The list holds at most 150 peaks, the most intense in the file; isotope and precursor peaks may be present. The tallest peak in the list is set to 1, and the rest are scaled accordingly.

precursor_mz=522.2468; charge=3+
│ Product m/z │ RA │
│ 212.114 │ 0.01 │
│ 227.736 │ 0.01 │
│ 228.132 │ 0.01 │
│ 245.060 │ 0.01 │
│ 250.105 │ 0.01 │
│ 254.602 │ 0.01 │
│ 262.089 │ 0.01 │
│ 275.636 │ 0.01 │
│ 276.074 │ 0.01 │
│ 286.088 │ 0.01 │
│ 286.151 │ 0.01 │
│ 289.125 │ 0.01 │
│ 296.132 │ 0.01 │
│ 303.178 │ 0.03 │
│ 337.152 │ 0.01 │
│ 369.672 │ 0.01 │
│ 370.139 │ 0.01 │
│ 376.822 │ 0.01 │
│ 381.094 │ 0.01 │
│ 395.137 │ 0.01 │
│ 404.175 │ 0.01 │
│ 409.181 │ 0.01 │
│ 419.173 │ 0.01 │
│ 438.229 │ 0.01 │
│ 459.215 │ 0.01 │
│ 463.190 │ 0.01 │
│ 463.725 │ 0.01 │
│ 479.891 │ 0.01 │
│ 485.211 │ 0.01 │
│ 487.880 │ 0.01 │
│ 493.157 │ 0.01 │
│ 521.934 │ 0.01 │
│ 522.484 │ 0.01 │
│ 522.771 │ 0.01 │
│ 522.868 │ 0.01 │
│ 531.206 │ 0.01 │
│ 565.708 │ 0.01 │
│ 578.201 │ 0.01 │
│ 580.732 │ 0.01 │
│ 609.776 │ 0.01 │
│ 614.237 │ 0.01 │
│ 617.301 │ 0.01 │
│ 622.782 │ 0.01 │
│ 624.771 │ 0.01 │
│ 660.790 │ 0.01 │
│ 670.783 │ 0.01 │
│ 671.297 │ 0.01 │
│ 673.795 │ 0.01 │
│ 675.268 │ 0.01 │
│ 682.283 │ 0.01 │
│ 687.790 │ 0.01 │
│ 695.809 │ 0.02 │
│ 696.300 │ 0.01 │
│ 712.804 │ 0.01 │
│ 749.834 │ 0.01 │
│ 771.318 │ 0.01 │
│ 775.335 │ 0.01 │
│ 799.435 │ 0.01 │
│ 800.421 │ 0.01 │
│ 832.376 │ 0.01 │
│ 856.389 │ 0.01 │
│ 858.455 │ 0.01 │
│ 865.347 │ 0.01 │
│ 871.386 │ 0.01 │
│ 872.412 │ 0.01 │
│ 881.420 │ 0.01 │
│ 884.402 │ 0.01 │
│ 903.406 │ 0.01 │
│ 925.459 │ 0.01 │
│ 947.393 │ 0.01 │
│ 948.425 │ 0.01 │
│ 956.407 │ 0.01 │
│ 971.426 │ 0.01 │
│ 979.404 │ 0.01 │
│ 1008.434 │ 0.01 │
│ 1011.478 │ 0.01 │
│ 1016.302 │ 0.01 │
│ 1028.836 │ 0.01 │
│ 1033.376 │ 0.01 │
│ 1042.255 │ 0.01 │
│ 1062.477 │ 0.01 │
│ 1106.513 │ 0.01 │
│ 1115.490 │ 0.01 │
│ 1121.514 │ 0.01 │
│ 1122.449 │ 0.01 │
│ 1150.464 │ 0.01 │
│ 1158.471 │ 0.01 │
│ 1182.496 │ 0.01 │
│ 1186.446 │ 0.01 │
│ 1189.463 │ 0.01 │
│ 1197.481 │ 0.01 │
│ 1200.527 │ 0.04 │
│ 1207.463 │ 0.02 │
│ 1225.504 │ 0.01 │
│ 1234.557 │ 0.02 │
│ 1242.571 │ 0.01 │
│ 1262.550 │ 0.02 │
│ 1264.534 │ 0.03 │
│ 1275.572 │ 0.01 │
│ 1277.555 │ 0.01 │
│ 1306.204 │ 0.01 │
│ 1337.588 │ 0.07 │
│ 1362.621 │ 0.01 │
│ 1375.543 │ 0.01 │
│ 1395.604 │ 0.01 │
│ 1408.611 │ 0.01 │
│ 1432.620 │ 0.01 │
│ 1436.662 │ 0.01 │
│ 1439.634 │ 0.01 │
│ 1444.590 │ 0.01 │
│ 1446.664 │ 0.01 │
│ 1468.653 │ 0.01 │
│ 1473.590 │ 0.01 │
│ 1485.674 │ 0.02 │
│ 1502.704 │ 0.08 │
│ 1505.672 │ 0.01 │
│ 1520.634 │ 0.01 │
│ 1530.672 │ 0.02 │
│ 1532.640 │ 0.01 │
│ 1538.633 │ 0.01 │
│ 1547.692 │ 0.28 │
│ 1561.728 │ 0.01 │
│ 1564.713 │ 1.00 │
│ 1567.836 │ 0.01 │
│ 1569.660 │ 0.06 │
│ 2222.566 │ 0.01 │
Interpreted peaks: none made
Match: none found
Neutral mass: 1563.719 Da

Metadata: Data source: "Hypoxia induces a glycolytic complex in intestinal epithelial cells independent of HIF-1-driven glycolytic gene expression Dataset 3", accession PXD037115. The sample was obtained from Homo sapiens. Recorded for this sample: strain: Caco-2; material: cells. Digest: trypsin. Instrument for these spectra: Q Exactive. Where isotope peaks gave a fragment's charge, it was converted to its singly charged m/z.